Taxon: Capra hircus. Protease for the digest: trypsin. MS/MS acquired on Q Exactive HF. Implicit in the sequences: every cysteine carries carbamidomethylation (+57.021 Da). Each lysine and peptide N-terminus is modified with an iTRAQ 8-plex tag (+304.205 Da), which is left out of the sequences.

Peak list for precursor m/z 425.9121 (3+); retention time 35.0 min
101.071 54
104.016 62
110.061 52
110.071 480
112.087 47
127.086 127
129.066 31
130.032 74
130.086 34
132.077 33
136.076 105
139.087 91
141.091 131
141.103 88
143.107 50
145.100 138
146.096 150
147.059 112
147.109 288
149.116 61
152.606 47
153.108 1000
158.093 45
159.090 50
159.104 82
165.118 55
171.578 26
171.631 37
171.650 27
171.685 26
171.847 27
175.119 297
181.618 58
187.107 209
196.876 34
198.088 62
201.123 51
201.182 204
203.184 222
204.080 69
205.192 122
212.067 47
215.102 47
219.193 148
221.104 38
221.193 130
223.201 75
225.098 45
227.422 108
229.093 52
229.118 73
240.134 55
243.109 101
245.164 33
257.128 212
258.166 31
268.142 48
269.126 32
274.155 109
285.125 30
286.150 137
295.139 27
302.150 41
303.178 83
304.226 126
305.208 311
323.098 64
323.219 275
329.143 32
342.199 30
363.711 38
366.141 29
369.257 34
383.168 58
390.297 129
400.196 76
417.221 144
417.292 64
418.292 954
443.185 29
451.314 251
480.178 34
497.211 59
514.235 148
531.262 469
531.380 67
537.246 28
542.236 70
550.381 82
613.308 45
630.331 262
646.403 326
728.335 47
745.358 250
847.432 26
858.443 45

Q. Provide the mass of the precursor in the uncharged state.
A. Neutral mass: 1274.714 Da; formula: (m/z − 1.00728) × 3.

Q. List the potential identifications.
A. {"LLDVNNQR": "high, 99%"}

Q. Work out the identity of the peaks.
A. 101.071 Imm-Q, 112.087 Imm-R-NH3, 158.093 y1-NH3, 175.119 y1, 286.150 y2-NH3, 303.178 y2, 329.143 int. DVN, 390.297 a1, 400.196 y3-NH3, 417.221 y3, 418.292 b1, 443.185 int. DVNN, 514.235 y4-NH3, 531.262 y4, 531.380 b2, 613.308 y5-NH3, 630.331 y5, 646.403 b3, 728.335 y6-NH3, 745.358 y6, 858.443 y7

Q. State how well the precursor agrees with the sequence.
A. The theoretical value, m/z 425.9156, yields a relative error of -8.2 ppm.